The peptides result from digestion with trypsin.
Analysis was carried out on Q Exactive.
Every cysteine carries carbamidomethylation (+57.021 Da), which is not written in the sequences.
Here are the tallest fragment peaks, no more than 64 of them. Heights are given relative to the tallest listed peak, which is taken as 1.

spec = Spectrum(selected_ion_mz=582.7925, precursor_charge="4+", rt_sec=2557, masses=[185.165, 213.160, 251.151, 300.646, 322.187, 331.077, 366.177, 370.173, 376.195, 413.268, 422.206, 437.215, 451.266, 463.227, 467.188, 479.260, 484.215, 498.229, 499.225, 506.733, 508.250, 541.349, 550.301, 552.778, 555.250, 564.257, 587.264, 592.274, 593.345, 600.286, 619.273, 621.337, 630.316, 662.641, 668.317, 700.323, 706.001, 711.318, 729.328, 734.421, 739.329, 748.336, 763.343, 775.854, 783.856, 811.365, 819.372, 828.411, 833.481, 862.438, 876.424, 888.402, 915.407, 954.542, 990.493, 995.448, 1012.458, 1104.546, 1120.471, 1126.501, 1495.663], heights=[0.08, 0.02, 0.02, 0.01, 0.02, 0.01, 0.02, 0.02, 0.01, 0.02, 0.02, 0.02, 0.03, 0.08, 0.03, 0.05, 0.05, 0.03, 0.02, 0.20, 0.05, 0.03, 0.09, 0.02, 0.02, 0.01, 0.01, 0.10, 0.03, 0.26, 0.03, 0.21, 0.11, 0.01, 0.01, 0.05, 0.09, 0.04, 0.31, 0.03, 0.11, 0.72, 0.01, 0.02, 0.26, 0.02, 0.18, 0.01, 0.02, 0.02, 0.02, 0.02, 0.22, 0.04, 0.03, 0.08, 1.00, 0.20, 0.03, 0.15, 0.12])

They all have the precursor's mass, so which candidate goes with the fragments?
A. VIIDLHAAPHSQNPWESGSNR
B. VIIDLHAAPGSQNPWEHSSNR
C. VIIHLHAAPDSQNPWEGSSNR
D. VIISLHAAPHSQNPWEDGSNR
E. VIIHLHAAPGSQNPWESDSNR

B, i.e. VIIDLHAAPGSQNPWEHSSNR.

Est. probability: 99%
Assigned peaks: 1012.458 y8; 748.336 y13(2+); 729.328 y6; 783.856 y14(2+); 600.286 y5; 915.407 y7; 506.733 y8(2+); 819.372 y15(2+); 1126.501 y9; 1495.663 y13; 739.329 y13-H2O(2+); 592.274 y16(3+); 706.001 y19(3+); 185.165 a2; 463.227 y4; 479.260 int IDLH; 484.215 int PGSQN; 711.318 y6-H2O; 619.273 y10-NH3(2+); 437.215 int DLHA; 213.160 b2; 833.481 b8; 370.173 int PGSQ; 499.225 y13(3+); 366.177 int DLH; 322.187 int LHA; 251.151 int LH; 376.195 y3; 300.646 y5(2+)